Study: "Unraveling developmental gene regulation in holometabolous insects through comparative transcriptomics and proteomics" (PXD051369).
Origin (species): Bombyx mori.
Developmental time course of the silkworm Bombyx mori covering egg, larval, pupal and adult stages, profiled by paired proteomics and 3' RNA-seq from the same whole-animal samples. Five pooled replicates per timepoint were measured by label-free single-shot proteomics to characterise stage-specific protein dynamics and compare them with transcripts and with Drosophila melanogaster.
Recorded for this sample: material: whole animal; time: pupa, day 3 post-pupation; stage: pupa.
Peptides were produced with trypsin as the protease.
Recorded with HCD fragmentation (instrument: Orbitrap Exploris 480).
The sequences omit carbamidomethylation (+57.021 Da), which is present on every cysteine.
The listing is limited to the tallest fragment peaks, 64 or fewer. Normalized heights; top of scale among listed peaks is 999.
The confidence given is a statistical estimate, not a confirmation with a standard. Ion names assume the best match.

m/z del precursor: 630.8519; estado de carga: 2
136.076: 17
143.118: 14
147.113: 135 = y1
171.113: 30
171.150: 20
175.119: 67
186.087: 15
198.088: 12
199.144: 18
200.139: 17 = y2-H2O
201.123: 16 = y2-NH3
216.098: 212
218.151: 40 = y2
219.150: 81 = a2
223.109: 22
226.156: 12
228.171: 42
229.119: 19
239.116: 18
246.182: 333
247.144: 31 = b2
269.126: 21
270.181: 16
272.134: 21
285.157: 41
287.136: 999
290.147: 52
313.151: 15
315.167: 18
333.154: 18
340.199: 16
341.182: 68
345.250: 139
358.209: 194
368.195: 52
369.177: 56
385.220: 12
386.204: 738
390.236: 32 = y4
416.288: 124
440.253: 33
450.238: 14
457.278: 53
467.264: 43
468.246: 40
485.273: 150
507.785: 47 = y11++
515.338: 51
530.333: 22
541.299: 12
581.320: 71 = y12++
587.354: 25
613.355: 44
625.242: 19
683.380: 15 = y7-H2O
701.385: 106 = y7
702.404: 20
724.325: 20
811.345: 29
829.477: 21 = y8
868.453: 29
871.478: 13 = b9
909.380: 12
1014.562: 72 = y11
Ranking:
#1 VFGGAKPVDTAAK, fairly high
Elemental formula: C57H93N15O17
Monoisotopic mass: 1259.6874 Da
Matched intensity: 15%
Backbone bonds with an ion: 7 of 12
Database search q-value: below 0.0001
Organism: Bombyx mori
Measured neutral mass: 1259.689 Da
Order not fixed by the main ion series: G3-A5, P7-D9, T10-A11